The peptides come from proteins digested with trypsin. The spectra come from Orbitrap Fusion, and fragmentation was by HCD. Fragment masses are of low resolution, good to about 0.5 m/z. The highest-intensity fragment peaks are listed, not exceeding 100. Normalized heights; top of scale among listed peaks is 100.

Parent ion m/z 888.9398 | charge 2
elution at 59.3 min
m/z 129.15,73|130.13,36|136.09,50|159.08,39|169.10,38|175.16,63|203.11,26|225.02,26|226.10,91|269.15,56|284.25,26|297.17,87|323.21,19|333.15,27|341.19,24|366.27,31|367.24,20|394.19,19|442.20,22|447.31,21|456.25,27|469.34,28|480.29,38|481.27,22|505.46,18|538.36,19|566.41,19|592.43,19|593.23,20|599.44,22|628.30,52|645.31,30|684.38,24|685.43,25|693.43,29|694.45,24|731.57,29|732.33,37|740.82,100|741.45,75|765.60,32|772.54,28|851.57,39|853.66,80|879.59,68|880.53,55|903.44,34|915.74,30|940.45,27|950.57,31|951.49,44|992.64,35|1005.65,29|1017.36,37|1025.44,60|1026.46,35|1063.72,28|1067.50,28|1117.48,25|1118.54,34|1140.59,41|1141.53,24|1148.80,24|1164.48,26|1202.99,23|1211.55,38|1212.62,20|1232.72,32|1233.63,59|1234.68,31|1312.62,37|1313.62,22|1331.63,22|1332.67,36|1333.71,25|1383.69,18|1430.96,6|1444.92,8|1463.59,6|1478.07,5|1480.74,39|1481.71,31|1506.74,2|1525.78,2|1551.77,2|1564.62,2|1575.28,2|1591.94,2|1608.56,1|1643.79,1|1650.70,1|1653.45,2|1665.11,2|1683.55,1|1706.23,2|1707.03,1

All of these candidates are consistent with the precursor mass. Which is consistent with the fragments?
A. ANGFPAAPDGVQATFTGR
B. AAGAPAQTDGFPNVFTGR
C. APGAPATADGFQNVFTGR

C, that is, APGAPATADGFQNVFTGR. Matched b and y ion counts: 10 for A, 8 for B and 21 for C.

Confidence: very strong
Fragment assignments: b2 169.10, y1 175.16, b3 226.10, a4 269.15, b4 297.17, y3 333.15, a5 366.27, b5 394.19, b6-H2O 447.31, y4 480.29, a7 538.36, b7 566.41, y6 693.43, y14++ 740.82, y17++ 853.66, p-H2O++ 879.59, y9 1025.44, y9 13C 1026.46, b12-NH3 1067.50, y10 1140.59, y10 13C 1141.53, y11 1211.55, y11 13C 1212.62, y12 1312.62, y12 13C 1313.62, y13 1383.69, b15 1444.92, y14-NH3 1463.59, y14 1480.74, y14 13C 1481.71, y15 1551.77